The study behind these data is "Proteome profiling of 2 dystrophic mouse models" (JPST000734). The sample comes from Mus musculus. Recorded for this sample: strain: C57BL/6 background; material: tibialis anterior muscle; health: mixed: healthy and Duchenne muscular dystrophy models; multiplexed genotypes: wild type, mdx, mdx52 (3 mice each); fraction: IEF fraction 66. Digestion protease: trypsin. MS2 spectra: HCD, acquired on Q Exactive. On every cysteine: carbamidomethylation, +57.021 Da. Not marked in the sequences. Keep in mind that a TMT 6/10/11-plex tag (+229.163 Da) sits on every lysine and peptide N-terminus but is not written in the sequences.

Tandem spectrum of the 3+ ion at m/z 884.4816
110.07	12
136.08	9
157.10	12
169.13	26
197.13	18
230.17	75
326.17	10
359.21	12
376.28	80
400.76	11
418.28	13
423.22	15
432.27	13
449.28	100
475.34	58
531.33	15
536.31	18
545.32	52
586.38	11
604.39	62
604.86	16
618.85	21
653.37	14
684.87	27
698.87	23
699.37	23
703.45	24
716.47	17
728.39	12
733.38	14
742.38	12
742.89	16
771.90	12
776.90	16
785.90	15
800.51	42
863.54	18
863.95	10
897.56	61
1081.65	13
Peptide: EKFPEFCSSPSPPVEVK
Est. probability: 99%
Chemical formula: C113[13C]12H194N23[15N]3O34S
Calculated mass: 2650.4285 Da
Precursor mass error: -2.1 ppm
Share of listed intensity explained: 83%
Backbone bonds with an ion: 14 of 16
Protein: Integrator complex subunit 3 (Ints3, Q7TPD0)
Protein's organism: Mus musculus
Measured neutral mass: 2650.423 Da
Order not shown by the fragments: P4-E5, P10-S11
Peaks accounted for: internal PV-CO (169.13) | internal PV (197.13) | tag ion (230.17) | internal PVE (326.17) | b1+ (359.21) | y1+ (376.28) | y5++ (400.76) | internal PPVE (423.22) | b3++ (432.27) | y6++ (449.28) | y2+ (475.34) | b5++ (545.32) | y3-H2O+ (586.38) | y3+ (604.39) | b6++ (618.85) | b7++ (698.87) | y11-H2O++ (699.37) | y4+ (703.45) | b2+ (716.47) | b8-H2O++ (733.38) | b8++ (742.38) | b8++ iso1 (742.89) | b9-H2O++ (776.90) | b9++ (785.90) | y5+ (800.51) | b3+ (863.54) | y6+ (897.56) | y8+ (1081.65)